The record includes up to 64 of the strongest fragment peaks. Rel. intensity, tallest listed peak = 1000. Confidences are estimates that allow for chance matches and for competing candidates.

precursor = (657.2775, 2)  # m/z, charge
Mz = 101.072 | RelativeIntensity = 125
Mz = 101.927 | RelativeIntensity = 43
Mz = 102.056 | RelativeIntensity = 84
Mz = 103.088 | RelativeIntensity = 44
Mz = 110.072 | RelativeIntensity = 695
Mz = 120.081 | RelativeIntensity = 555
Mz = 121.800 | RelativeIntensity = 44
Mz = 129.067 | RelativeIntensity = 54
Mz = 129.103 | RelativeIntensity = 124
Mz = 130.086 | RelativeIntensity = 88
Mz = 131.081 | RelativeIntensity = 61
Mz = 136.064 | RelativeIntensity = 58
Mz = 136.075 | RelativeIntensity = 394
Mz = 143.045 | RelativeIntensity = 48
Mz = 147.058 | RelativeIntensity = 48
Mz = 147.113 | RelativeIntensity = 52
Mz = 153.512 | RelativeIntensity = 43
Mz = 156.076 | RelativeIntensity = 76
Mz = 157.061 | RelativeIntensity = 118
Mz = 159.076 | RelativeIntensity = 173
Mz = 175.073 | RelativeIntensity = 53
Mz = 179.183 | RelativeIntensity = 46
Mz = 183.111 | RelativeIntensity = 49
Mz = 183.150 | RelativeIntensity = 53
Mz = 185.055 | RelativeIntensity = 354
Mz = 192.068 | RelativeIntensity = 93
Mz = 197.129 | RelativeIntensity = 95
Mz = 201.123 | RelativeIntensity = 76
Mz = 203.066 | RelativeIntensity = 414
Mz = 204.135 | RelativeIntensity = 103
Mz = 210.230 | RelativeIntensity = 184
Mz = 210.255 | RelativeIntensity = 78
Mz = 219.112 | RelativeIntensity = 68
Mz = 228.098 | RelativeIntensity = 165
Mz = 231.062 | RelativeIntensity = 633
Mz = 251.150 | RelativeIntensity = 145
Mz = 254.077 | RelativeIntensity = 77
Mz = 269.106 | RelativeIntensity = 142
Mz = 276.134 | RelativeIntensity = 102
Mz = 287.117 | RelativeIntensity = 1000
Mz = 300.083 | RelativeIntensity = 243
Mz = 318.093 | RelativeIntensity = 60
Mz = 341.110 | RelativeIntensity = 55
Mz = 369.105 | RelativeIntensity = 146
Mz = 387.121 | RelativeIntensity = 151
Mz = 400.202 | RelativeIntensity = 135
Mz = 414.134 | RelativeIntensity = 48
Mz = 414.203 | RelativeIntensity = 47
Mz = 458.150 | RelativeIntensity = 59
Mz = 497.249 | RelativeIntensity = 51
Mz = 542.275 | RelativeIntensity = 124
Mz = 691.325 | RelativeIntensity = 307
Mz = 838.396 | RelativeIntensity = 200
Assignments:
ion	m/z
int GA-CO	101.07
Imm-H	110.07
Imm-F	120.08
int GA	129.07
int SA-CO	131.08
Imm-Y	136.08
int SS-H2O	157.06
int SA	159.08
int SS	175.07
a2	203.07
int AF	219.11
b2	231.06
int LH	251.15
y2-H2O	269.11
int AFG	276.13
y2	287.12
b3-H2O	300.08
b3	318.09
b4-H2O	387.12
y3	400.20
b5-H2O	458.15
y6	691.33
y7	838.40
Leading candidate: DDSSAFGAYLHM 0.99
PTMs: none
Molecular formula: C57H80N14O20S
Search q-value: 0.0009
Precursor neutral mass: 1312.540 Da
Specificity: one end was not made by the enzyme

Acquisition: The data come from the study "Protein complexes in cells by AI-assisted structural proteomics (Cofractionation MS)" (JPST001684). The sample is from Bacillus subtilis subsp. subtilis str. 168. Experimental condition: strain: 168. Digest: trypsin. Data acquired on Q Exactive.